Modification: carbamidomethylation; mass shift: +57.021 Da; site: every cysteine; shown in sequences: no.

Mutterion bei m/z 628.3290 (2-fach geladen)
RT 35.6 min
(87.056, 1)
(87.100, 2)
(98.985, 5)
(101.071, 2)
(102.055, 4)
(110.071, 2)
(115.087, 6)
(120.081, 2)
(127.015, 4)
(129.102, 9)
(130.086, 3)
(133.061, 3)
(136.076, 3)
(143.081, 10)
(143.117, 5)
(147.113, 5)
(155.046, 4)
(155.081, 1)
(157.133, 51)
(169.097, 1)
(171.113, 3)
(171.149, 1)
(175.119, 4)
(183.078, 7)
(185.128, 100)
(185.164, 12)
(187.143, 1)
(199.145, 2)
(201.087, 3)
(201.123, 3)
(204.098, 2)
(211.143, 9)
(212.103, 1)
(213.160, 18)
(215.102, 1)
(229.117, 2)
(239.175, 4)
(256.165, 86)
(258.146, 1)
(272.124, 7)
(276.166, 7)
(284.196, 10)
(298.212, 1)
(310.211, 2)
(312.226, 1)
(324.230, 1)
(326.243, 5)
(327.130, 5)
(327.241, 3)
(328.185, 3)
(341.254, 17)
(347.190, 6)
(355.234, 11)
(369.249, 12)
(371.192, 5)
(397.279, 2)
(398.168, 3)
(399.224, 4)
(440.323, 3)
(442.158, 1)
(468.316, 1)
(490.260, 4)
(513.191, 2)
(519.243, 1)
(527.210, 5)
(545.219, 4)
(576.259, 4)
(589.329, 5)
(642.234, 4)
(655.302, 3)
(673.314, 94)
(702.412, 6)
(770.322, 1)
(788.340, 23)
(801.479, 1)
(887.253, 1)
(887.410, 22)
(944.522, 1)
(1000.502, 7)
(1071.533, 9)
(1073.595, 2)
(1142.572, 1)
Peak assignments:
y1 +K: 147.113
y3 +AE: 347.190
y5 +GD: 519.243
y6 +G: 576.259
y7 +P: 673.314
y8 +D: 788.340
y9 +V: 887.410
y10 +L: 1000.502
y11 +A: 1071.533
y12 +A: 1142.572
b2 +LA: 185.128
b3 +A: 256.165
b4 +L: 369.249
b5 +V: 468.316
y1-H2O: 129.102
y1-NH3: 130.086
y2-H2O: 258.146
y7-H2O: 655.302
y8-H2O: 770.322
a2: 157.133
a4: 341.254
a5: 440.323
int(AA-CO): 115.087
int(AA): 143.081
int(PG): 155.081
int(AE-H2O): 183.078
int(LV-CO): 185.164
int(AE): 201.087
int(PGG): 212.103
int(LV): 213.160
int(VD): 215.102
int(ALV): 284.196
int(DPGG): 327.130
int(LVD): 328.185
int(AALV): 355.234
int(PGGDA): 398.168
int(ALVD): 399.224
int(PGGDAE): 527.210
imm E: 102.055
Putative IDs:
#1 LAALVDPGGDAEK (0.99)
Modified residues: none | Calculated mass: 1254.6456 Da | Precursor mass error: -1.7 ppm | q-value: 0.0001 | Protein: Hydroxyacylglutathione hydrolase GloC (gloC, P75849) | Organism: Escherichia coli

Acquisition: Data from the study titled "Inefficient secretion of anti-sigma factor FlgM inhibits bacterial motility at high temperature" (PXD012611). Biological source: Escherichia coli. Recorded for this sample: run type: fraction series; material: cells; pool: peptides of all growth temperatures (37°C and 42°C); extract: high pH reversed-phase peptide fraction. Cleaved with trypsin. These spectra were measured on Q Exactive.